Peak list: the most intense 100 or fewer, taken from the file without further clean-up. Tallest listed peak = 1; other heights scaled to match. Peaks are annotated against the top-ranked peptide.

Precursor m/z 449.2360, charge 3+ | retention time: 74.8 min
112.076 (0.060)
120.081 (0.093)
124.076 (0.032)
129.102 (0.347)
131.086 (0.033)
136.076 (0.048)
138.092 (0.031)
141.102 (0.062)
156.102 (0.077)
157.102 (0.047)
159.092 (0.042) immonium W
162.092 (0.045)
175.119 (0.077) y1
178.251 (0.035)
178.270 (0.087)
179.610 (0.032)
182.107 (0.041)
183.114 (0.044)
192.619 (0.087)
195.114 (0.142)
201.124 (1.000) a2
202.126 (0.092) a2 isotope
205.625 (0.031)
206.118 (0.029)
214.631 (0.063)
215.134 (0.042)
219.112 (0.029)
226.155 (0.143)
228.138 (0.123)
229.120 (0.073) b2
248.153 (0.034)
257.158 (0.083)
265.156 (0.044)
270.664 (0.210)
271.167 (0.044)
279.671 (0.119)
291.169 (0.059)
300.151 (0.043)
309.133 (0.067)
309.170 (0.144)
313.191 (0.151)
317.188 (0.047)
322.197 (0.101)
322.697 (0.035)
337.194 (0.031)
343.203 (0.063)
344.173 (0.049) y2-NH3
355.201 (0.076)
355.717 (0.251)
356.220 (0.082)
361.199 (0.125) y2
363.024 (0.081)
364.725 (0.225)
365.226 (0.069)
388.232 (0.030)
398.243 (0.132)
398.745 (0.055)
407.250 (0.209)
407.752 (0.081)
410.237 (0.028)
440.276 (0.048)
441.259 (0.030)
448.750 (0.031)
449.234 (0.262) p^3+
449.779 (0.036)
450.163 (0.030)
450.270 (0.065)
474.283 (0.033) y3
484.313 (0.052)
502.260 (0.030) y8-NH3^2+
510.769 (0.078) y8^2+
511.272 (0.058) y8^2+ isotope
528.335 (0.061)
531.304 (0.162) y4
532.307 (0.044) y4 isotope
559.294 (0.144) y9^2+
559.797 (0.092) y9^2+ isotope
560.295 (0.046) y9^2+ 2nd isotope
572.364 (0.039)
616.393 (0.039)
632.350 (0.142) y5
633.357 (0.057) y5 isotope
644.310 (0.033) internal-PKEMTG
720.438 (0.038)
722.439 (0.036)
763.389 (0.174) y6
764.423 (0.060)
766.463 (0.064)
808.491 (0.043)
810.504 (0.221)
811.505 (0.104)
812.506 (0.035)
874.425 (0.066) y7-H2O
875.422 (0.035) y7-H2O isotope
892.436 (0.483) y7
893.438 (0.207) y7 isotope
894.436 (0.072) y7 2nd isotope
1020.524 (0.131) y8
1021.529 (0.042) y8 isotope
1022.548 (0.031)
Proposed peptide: DIPKEMTGIWR
P(correct): 99%
Mods: none; Chemical formula: C60H96N16O17S; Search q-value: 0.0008; Protein: Chloride intracellular channel protein 4 (CLIC4, Q9Y696); Organism: Homo sapiens; Precursor neutral mass: 1344.686 Da

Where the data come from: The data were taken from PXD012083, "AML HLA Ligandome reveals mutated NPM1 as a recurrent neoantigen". The sample material stems from Homo sapiens. The sample: clinical group: acute myeloid leukemia; extract: HLA-bound peptides (immunoprecipitation). The peptides went into the measurement without being digested by a protease. Dissociation method: HCD.